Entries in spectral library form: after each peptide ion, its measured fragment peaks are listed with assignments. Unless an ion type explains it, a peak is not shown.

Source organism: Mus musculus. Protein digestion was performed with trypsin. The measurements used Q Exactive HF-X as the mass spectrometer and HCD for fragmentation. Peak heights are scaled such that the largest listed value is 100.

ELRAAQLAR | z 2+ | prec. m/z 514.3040
84.0452	10	imm(E-H2O)
86.0970	35	imm(L/I)
101.0712	6	imm(Q)
102.0553	8	a1
112.0873	7	imm(R-NH3)
129.1133	5	imm(R)
157.1085	4	y1-H2O
158.0924	14	y1-NH3
175.1190	56	y1
215.1393	16	a2
225.1235	9	b2-H2O
229.1295	11	y2-NH3
246.1565	6	y2
335.1877	5	b6²⁺
359.2417	6	y3
384.7293	9	y7-NH3²⁺
393.2423	4	y7²⁺
399.2356	7	b3
449.7823	100	y8²⁺
487.2987	8	y4
505.2996	52	precursor-H2O²⁺
505.7952	48	precursor-NH3²⁺
558.3367	15	y5
629.3744	21	y6
669.3667	8	b6
768.4460	7	y7-NH3
782.4455	5	b7
825.4899	6	a8
853.4883	7	b8
ID confidence: very strong, 99%

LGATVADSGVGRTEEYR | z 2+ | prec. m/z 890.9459
175.1192	16	y1
242.1505	4	b3
325.1894	4	b4-H2O
338.1817	50	y2
343.2002	4	b4
467.2256	12	y3
577.2832	100	y10²⁺
628.3299	5	b7
634.7969	4	y11²⁺
881.9401	24	precursor-H2O²⁺
882.4391	31	precursor-NH3²⁺
1136.5276	5	y10-NH3
1153.5494	7	y10
1251.5498	7	y11-NH3
1314.6644	8	b14
1322.5995	12	y12-NH3
1421.6644	6	y13-NH3
1443.7139	29	b15
1606.7756	8	b16
ID confidence: very strong, 99%

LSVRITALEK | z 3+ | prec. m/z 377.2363
84.0449	6	imm(E-H2O)
84.0815	26	imm(K-NH3)
86.0971	100	imm(L/I)
102.0556	12	imm(E)
129.1026	48	y1-H2O
130.0866	25	y1-NH3
147.1130	43	y1
173.1287	13	a2
201.1237	6	b2
258.1451	21	y2-H2O
276.1551	14	y2
343.2075	4	internal SVR
389.2375	4	y3
415.7584	3	y7²⁺
456.2914	4	b4
460.2770	4	y4
465.2938	21	y8²⁺
499.8032	6	y9-H2O²⁺
508.8095	71	y9²⁺
713.4681	9	a7
741.4651	26	b7
ID confidence: very strong, 99%

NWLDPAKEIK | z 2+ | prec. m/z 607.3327
84.0447	10	imm(E-H2O)
84.0813	19	imm(K-NH3)
86.0969	100	imm(L/I)
87.0554	9	a1
129.1024	40	y1-H2O
130.0860	12	y1-NH3
147.1130	23	y1
159.0912	17	imm(W)
260.1964	12	y2
273.1344	65	a2
301.1296	31	b2
414.2102	9	b3
685.4235	41	y6
800.4483	19	y7
913.5406	19	y8
ID confidence: very strong, 99%